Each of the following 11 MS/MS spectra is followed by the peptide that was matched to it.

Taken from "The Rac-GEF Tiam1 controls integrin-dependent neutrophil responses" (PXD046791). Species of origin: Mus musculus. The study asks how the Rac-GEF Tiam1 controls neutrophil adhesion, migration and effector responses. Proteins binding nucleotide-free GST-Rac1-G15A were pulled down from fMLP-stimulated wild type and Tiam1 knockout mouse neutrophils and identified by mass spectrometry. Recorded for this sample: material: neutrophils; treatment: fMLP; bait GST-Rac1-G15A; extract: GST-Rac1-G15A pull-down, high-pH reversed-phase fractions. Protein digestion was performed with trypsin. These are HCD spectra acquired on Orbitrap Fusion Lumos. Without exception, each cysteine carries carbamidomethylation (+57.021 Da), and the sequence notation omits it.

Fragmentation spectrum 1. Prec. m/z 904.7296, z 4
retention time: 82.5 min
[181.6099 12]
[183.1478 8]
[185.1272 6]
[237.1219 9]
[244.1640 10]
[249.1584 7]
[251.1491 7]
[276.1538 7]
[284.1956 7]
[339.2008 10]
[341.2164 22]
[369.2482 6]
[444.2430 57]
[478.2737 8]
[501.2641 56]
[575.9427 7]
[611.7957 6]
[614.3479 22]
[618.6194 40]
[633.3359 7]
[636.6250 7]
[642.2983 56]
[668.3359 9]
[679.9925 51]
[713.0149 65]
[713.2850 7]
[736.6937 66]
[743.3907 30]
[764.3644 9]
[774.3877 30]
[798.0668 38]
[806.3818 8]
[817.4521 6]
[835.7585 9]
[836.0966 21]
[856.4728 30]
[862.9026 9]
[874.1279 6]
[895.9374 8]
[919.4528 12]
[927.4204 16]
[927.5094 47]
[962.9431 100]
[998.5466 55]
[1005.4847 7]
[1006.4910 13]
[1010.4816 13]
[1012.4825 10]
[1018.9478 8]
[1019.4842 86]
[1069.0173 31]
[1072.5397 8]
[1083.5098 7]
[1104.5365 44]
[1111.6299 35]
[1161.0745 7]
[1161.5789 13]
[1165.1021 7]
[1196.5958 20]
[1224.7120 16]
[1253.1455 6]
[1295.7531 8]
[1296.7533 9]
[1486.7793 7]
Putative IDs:
  HLVTM[Oxidation]ATSEHVIM[Oxidation]QNEALVALALIAALELGPAEK 0.99
Modified residues: oxidation on M5 and oxidation on M13 | Protein match: Rap1 GTPase-GDP dissociation stimulator 1 (Rap1gds1, E9Q912) | Protein positions: 494-527 | Taxon: Mus musculus
Peak labels: 276.1538 = y2, 444.2430 = y4, 501.2641 = y5, 614.3479 = y6, 743.3907 = y7, 856.4728 = y8, 927.5094 = y9, 998.5466 = y10, 1111.6299 = y11, 1224.7120 = y12, 1295.7531 = y13, 251.1491 = b2, 611.7957 = b11(2+), 668.3359 = b12(2+), 862.9026 = b15(2+), 927.4204 = b16(2+), 618.6194 = b16(3+), 962.9431 = b17(2+), 642.2983 = b17(3+), 1019.4842 = b18(2+), 679.9925 = b18(3+), 1069.0173 = b19(2+), 713.0149 = b19(3+), 1104.5365 = b20(2+), 736.6937 = b20(3+), 1161.0745 = b21(2+), 774.3877 = b21(3+), 1196.5958 = b22(2+), 798.0668 = b22(3+), 1253.1455 = b23(2+), 835.7585 = b23(3+), 1010.4816 = b18-H2O(2+), 185.1272 = internal AL, 284.1956 = internal ALV, 339.2008 = internal LGPA, 369.2482 = internal ALAL, 836.0966 = b23(3+) M+1, 1161.5789 = b21(2+) M+1, 1296.7533 = y13 M+1

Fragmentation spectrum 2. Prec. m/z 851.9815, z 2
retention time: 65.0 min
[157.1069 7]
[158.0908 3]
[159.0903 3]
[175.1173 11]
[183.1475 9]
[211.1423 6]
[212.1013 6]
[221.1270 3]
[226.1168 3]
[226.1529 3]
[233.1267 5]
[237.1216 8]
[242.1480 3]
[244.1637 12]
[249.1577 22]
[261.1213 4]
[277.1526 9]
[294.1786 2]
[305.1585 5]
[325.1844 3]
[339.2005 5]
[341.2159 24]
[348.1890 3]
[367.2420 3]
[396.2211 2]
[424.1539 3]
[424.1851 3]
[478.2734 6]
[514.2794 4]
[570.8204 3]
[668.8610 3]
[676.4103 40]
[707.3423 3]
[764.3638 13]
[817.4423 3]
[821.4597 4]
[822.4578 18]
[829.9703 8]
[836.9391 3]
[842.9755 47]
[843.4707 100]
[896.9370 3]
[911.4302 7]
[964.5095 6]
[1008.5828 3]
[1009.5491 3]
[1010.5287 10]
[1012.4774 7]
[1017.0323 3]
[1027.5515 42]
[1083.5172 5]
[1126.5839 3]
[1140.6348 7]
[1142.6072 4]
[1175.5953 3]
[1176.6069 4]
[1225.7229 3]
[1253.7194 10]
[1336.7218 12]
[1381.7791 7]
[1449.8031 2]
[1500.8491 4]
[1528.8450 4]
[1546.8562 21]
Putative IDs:
  RPLPLTFSDLLQFR 0.99
Modified residues: none | Protein match: Myosin IF (Myo1f, Q8CG29) | Protein positions: 865-878 | Taxon: Mus musculus
Peak labels: 175.1173 = y1, 676.4103 = y5, 1126.5839 = y9, 1336.7218 = y11, 668.8610 = y11(2+), 1449.8031 = y12, 1546.8562 = y13, 367.2420 = b3, 1027.5515 = b9, 514.2794 = b9(2+), 1140.6348 = b10, 570.8204 = b10(2+), 1253.7194 = b11, 1381.7791 = b12, 1528.8450 = b13, 157.1069 = y1-H2O, 158.0908 = y1-NH3, 305.1585 = y2-NH3, 1009.5491 = b9-H2O, 1010.5287 = b9-NH3, 1225.7229 = a11, 1500.8491 = a13, 842.9755 = precursor-H2O(2+), 843.4707 = precursor-NH3(2+), 183.1475 = internal PL-CO, 211.1423 = internal PL, 242.1480 = internal LQ

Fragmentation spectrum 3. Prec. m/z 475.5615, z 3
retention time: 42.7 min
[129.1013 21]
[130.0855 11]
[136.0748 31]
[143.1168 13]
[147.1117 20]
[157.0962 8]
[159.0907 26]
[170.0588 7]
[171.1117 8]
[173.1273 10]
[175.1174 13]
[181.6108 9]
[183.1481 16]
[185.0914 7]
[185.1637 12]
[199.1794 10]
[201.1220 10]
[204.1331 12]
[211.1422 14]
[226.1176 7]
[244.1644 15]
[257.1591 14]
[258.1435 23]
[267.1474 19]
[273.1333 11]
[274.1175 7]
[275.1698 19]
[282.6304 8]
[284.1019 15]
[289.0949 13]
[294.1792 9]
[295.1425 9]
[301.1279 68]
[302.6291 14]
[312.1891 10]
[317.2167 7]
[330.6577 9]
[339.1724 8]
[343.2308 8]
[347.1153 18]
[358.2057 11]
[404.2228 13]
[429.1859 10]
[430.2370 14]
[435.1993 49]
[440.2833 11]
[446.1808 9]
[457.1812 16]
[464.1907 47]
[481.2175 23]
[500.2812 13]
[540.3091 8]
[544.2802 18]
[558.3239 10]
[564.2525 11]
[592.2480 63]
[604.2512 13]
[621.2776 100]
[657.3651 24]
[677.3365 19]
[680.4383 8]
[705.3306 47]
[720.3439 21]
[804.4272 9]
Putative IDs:
  YHYQLVWCQK 0.99
Modified residues: only the fixed ones | Protein match: Beta-galactosidase (lacZ, P00722) | Protein positions: 1015-1024 | Taxon: Escherichia coli
Peak labels: 147.1117 = y1, 275.1698 = y2, 435.1993 = y3, 621.2776 = y4, 720.3439 = y5, 301.1279 = b2, 464.1907 = b3, 592.2480 = b4, 705.3306 = b5, 129.1013 = y1-H2O, 130.0855 = y1-NH3, 257.1591 = y2-H2O, 258.1435 = y2-NH3, 604.2512 = y4-NH3, 302.6291 = y4-NH3(2+), 446.1808 = b3-H2O, 273.1333 = a2, 564.2525 = a4, 677.3365 = a5, 289.0949 = internal CQ, 347.1153 = internal WC, 429.1859 = internal HYQ, 136.0748 = imm(Y), 159.0907 = imm(W)

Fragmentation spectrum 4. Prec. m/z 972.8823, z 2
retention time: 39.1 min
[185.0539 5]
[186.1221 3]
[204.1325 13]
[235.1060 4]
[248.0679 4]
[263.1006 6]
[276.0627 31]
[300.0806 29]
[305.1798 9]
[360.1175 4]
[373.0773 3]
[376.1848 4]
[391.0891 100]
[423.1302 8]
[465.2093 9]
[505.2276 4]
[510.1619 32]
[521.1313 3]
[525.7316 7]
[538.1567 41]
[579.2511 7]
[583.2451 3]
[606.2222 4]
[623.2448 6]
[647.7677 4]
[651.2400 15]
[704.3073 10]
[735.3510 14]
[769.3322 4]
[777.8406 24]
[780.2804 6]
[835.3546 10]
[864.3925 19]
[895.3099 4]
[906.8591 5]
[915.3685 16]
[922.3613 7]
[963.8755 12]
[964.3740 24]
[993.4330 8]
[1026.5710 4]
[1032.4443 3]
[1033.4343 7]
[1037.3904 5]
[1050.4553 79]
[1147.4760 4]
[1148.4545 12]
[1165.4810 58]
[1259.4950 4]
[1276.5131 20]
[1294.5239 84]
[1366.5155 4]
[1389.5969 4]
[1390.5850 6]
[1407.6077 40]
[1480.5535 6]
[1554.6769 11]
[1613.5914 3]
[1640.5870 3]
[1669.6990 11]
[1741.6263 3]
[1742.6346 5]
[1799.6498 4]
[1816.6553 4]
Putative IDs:
  DCDFLEDGEERNCTGK 0.99
Modified residues: only the fixed ones | Protein match: Neutrophilic granule protein (Ngp, O08692) | Protein positions: 86-101 | Taxon: Mus musculus
Peak labels: 204.1325 = y2, 305.1798 = y3, 465.2093 = y4, 579.2511 = y5, 735.3510 = y6, 864.3925 = y7, 993.4330 = y8, 1050.4553 = y9, 525.7316 = y9(2+), 1165.4810 = y10, 583.2451 = y10(2+), 1294.5239 = y11, 647.7677 = y11(2+), 1407.6077 = y12, 704.3073 = y12(2+), 1554.6769 = y13, 777.8406 = y13(2+), 1669.6990 = y14, 835.3546 = y14(2+), 915.3685 = y15(2+), 276.0627 = b2, 391.0891 = b3, 538.1567 = b4, 651.2400 = b5, 780.2804 = b6, 895.3099 = b7, 1366.5155 = b11, 1480.5535 = b12, 1640.5870 = b13, 1741.6263 = b14, 186.1221 = y2-H2O, 1032.4443 = y9-H2O, 1033.4343 = y9-NH3, 1147.4760 = y10-H2O, 1148.4545 = y10-NH3, 1276.5131 = y11-H2O, 1389.5969 = y12-H2O, 1390.5850 = y12-NH3, 769.3322 = y13-NH3(2+), 906.8591 = y15-NH3(2+), 373.0773 = b3-H2O, 248.0679 = a2, 510.1619 = a4, 623.2448 = a5, 963.8755 = precursor-H2O(2+), 964.3740 = precursor-NH3(2+), 235.1060 = internal DF-CO, 263.1006 = internal DF, 376.1848 = internal DFL, 423.1302 = internal CDF, 505.2276 = internal DFLE, 1742.6346 = b14 M+1

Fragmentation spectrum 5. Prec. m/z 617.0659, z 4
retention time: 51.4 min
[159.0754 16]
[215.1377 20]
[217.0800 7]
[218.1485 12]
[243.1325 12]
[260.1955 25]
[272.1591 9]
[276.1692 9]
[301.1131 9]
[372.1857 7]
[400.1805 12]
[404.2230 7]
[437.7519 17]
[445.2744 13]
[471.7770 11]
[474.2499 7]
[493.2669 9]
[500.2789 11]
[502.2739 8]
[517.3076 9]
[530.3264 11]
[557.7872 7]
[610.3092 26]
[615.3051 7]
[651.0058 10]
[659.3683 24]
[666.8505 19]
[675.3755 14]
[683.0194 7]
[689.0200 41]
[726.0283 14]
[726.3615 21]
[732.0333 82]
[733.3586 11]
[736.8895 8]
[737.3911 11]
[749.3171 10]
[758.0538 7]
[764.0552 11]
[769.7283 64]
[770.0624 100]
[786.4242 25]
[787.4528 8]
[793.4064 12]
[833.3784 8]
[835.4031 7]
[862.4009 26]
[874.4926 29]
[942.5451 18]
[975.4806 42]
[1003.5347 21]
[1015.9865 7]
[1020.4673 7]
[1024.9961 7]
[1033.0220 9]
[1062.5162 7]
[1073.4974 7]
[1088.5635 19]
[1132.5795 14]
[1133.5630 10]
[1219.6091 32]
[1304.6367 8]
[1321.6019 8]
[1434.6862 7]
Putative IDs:
  SALENGRYELLSEESKENGVIK 0.99
Modified residues: none | Protein match: Bromodomain adjacent to zinc finger domain protein 1A (Baz1a, O88379) | Protein positions: 1010-1031 | Taxon: Mus musculus
Peak labels: 260.1955 = y2, 530.3264 = y5, 659.3683 = y6, 874.4926 = y8, 437.7519 = y8(2+), 1003.5347 = y9, 502.2739 = y9(2+), 1132.5795 = y10, 1219.6091 = y11, 610.3092 = y11(2+), 666.8505 = y12(2+), 651.0058 = y17(3+), 1033.0220 = y18(2+), 689.0200 = y18(3+), 732.0333 = y19(3+), 769.7283 = y20(3+), 793.4064 = y21(3+), 159.0754 = b2, 272.1591 = b3, 1020.4673 = b9, 493.2669 = y9-H2O(2+), 557.7872 = y10-H2O(2+), 615.3051 = b11-NH3(2+), 215.1377 = internal LE-CO, 217.0800 = internal SE, 243.1325 = internal LE, 301.1131 = internal ENG, 372.1857 = internal KEN, 400.1805 = internal ENGV, 770.0624 = y20(3+) M+1

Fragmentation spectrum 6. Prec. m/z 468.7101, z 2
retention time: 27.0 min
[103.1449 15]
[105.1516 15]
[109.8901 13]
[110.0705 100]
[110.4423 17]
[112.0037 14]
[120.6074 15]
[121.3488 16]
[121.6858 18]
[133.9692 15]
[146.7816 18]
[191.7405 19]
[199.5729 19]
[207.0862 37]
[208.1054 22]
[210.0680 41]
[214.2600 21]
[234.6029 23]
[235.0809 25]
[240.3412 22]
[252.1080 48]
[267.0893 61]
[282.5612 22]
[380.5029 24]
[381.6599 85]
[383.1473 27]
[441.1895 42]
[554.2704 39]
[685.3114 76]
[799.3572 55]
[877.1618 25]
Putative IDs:
  NHMFTMR 0.90
Modified residues: none | Protein match: Ral GTPase activating protein, alpha subunit 1 (Ralgapa1, A0A1W2P6Q0) | Protein positions: 30-36 | Taxon: Mus musculus
Peak labels: 554.2704 = y4, 685.3114 = y5, 252.1080 = b2, 383.1473 = b3, 235.0809 = b2-NH3, 110.0705 = imm(H)

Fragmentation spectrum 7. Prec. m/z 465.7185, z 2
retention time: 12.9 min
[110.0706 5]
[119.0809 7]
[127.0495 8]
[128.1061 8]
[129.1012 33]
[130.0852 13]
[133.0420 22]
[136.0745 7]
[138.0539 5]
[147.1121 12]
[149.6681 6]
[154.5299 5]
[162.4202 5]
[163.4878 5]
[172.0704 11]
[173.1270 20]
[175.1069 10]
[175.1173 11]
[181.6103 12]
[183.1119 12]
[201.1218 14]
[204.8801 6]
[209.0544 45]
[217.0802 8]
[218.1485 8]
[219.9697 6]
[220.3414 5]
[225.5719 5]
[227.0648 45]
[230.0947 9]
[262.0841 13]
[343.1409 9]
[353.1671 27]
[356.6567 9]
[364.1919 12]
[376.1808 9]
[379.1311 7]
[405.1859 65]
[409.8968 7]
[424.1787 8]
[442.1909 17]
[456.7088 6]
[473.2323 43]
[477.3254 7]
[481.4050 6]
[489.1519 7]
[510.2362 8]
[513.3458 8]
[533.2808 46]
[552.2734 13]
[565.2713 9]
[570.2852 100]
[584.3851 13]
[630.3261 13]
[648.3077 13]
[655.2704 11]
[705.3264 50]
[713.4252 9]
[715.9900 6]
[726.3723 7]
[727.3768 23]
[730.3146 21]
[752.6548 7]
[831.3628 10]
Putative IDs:
  VTCPPNDK 0.99
Modified residues: only the fixed ones | Protein match: Myeloperoxidase (Mpo, P11247) | Protein positions: 139-146 | Taxon: Mus musculus
Peak labels: 147.1121 = y1, 376.1808 = y3, 473.2323 = y4, 570.2852 = y5, 730.3146 = y6, 831.3628 = y7, 201.1218 = b2, 129.1012 = y1-H2O, 130.0852 = y1-NH3, 552.2734 = y5-H2O, 356.6567 = y6-H2O(2+), 183.1119 = b2-H2O, 343.1409 = b3-H2O, 173.1270 = a2, 456.7088 = precursor-H2O(2+), 424.1787 = internal PPND, 133.0420 = imm(C(cam))

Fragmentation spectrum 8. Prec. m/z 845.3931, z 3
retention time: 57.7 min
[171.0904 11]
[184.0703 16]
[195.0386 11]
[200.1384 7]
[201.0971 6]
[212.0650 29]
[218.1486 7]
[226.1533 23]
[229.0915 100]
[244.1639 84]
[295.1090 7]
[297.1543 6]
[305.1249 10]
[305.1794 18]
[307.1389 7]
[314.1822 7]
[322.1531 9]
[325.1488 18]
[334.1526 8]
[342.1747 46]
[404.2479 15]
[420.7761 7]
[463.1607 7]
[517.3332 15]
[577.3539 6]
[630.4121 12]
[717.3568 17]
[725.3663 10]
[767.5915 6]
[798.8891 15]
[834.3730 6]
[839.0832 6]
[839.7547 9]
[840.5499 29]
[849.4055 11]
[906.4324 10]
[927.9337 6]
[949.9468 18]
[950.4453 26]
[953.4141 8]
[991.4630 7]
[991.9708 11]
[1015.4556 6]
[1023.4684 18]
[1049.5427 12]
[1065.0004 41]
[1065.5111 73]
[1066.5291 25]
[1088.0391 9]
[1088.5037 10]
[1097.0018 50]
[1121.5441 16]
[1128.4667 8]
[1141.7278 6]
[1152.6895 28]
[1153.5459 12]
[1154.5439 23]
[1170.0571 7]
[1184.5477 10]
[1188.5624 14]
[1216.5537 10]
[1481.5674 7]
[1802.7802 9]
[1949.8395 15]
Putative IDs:
  NNIFM[Oxidation]SNTYPRDFVSCNTLPK 0.90
Modified residues: oxidation on M5 | Protein match: Myeloperoxidase (Mpo, P11247) | Protein positions: 689-709 | Taxon: Mus musculus
Peak labels: 244.1639 = y2, 717.3568 = y12(2+), 798.8891 = y13(2+), 849.4055 = y14(2+), 906.4324 = y15(2+), 949.9468 = y16(2+), 1023.4684 = y17(2+), 1097.0018 = y18(2+), 1153.5459 = y19(2+), 229.0915 = b2, 342.1747 = b3, 226.1533 = y2-H2O, 991.4630 = y17-CH4SO(2+), 1065.0004 = y18-CH4SO(2+), 1121.5441 = y19-CH4SO(2+), 212.0650 = b2-NH3, 325.1488 = b3-NH3, 201.0971 = a2, 314.1822 = a3, 295.1090 = internal FM[Oxidation], 463.1607 = internal SCNT, 950.4453 = y16(2+) M+1, 991.9708 = y17-CH4SO(2+) M+1, 1065.5111 = y18-CH4SO(2+) M+1

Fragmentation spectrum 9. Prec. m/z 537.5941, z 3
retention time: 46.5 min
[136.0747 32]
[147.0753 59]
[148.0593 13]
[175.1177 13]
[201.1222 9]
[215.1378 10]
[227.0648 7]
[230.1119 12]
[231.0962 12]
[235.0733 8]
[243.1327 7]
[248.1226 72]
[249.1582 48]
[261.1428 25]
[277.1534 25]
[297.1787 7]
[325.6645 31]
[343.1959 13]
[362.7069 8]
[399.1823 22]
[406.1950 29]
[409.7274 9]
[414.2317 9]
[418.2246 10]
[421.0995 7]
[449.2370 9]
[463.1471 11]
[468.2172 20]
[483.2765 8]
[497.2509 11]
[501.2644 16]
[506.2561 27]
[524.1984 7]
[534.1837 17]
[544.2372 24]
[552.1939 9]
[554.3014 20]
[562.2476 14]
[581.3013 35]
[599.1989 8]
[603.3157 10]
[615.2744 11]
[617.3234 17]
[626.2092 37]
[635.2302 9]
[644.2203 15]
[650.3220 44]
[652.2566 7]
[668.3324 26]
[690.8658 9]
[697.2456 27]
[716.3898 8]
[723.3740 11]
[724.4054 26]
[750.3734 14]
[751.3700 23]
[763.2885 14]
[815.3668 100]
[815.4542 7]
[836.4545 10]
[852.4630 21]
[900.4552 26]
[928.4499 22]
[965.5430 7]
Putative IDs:
  GSEDQELQGLHLER 0.90
Modified residues: none | Protein match: Unconventional myosin-Ig (Myo1g, Q5SUA5) | Protein positions: 216-229 | Taxon: Mus musculus
Peak labels: 175.1177 = y1, 554.3014 = y4, 724.4054 = y6, 362.7069 = y6(2+), 852.4630 = y7, 965.5430 = y8, 483.2765 = y8(2+), 418.2246 = y7-NH3(2+), 603.3157 = y10-NH3(2+)

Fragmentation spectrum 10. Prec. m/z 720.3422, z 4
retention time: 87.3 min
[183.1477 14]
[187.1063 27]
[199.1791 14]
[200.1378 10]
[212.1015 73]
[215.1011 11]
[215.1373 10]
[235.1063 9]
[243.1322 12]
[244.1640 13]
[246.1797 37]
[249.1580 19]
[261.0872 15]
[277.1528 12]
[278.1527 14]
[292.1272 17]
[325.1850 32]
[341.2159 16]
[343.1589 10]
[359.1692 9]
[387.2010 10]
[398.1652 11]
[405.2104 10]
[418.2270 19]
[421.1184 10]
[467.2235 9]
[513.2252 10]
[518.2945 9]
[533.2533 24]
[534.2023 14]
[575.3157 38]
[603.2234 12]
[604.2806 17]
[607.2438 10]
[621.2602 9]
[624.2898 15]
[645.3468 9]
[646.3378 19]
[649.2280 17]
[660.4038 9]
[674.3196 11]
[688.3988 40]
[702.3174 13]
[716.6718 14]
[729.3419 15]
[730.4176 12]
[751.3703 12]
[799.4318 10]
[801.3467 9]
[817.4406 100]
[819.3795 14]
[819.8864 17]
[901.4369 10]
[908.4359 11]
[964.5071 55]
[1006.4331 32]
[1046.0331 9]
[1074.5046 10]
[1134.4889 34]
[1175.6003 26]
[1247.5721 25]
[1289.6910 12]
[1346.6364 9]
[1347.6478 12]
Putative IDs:
  DVQSTLSPGDQLYQVIQSWEHYRE 0.90
Modified residues: none | Protein match: Peptidoglycan recognition protein 1 (Pglyrp1, O88593) | Protein positions: 159-182 | Taxon: Mus musculus
Peak labels: 467.2235 = y3, 604.2806 = y4, 1006.4331 = y7, 1134.4889 = y8, 1247.5721 = y9, 624.2898 = y9(2+), 1346.6364 = y10, 819.3795 = y12(2+), 1074.5046 = y17(2+), 716.6718 = y17(3+), 215.1011 = b2, 343.1589 = b3, 729.3419 = y11-NH3(2+), 513.2252 = b5-H2O, 187.1063 = a2, 341.2159 = internal QVI, 398.1652 = internal PGDQ, 405.2104 = internal QLY, 819.8864 = y12(2+) M+1, 1347.6478 = y10 M+1

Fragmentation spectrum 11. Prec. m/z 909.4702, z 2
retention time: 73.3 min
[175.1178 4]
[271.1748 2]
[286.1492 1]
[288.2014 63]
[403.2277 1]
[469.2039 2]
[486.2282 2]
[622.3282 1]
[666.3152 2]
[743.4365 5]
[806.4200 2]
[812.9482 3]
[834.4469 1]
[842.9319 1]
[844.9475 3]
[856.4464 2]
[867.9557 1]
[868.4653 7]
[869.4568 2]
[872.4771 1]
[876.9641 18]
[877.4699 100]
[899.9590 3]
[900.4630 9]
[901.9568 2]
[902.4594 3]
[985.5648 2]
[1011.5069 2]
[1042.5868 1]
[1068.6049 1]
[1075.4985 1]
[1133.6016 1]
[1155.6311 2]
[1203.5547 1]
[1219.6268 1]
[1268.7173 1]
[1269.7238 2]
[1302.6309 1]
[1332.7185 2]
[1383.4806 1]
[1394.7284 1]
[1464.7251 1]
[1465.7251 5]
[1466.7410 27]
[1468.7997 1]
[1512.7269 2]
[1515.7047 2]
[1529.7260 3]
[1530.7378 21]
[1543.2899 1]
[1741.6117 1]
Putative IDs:
  ERAEISM[Oxidation]LEGAVLDIR 0.99
Modified residues: oxidation on M7 | Protein match: Glutathione S-transferase class-mu 26 kDa isozyme (P08515) | Protein positions: 88-103 | Taxon: Schistosoma japonicum
Peak labels: 175.1178 = y1, 288.2014 = y2, 403.2277 = y3, 743.4365 = y7, 872.4771 = y8, 985.5648 = y9, 1219.6268 = y11, 1332.7185 = y12, 844.9475 = y15(2+), 286.1492 = b2, 486.2282 = b4, 1075.4985 = b9, 1203.5547 = b11, 1302.6309 = b12, 1530.7378 = b14, 271.1748 = y2-NH3, 1068.6049 = y10-CH4SO, 1155.6311 = y11-CH4SO, 1268.7173 = y12-CH4SO, 1468.7997 = y14-CH4SO, 812.9482 = y15-CH4SO(2+), 469.2039 = b4-NH3, 1011.5069 = b9-CH4SO, 1466.7410 = b14-CH4SO, 1512.7269 = b14-H2O, 877.4699 = precursor-CH4SO(2+), 900.4630 = precursor-H2O(2+), 1269.7238 = y12-CH4SO M+1